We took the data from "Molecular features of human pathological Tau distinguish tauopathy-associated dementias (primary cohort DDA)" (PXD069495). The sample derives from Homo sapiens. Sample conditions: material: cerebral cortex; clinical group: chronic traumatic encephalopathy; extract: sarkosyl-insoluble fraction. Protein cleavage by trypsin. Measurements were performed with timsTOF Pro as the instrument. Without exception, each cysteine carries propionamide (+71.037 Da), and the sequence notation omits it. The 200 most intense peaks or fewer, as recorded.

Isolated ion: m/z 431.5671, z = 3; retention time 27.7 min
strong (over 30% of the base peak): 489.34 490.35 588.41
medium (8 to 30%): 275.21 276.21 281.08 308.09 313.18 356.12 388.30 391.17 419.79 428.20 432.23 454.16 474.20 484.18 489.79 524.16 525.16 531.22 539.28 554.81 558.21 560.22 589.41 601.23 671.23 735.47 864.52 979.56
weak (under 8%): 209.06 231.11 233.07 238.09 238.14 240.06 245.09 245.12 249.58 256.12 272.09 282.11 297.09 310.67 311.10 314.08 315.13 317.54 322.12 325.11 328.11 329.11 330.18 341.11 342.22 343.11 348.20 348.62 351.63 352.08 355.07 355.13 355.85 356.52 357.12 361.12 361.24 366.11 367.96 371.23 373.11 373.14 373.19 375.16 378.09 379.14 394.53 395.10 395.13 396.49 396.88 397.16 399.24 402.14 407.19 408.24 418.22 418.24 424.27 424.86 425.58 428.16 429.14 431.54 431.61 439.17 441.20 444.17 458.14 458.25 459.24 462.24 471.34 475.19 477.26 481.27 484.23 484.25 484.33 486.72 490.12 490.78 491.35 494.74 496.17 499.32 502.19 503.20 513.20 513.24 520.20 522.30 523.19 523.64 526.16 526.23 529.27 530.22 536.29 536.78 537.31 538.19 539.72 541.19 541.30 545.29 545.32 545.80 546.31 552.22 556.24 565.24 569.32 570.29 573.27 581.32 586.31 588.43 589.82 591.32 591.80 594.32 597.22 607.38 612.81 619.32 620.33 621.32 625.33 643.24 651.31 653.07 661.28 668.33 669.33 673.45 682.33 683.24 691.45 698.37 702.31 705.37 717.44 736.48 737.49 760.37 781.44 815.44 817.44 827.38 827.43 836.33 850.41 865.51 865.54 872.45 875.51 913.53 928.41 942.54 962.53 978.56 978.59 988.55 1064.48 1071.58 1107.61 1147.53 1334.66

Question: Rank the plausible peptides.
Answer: NAENEFVTIKK
Confidence: very high

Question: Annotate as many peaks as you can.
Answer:
* 275.21 = y2
* 388.30 = y3
* 489.34 = y4
* 588.41 = y5
* 735.47 = y6
* 864.52 = y7
* 978.56 = y8
* 489.79 = y8 2+
* 1107.61 = y9
* 589.82 = y10 2+
* 315.13 = b3
* 558.21 = b5
* 481.27 = y8-NH3 2+
* 545.80 = y9-NH3 2+
* 541.19 = b5-NH3
* 530.22 = a5
* 520.20 = ENEF internal
* 490.35 = y4 13C
* 491.35 = y4 13C2
* 546.31 = y9-NH3 2+ 13C
* 589.41 = y5 13C
* 736.48 = y6 13C
* 737.49 = y6 13C2

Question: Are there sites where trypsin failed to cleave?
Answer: Number missed: 1, directly after K10.

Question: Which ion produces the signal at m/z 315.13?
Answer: Peak m/z 315.13 -> b3: the first 3 residues (NAE), charge 1+.

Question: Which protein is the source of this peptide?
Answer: Keratin, type II cytoskeletal 1 (KRT1, P04264), residues 279 to 289.

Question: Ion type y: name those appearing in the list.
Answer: y2, y3, y4, y5, y6, y7, y8, y9 and y10.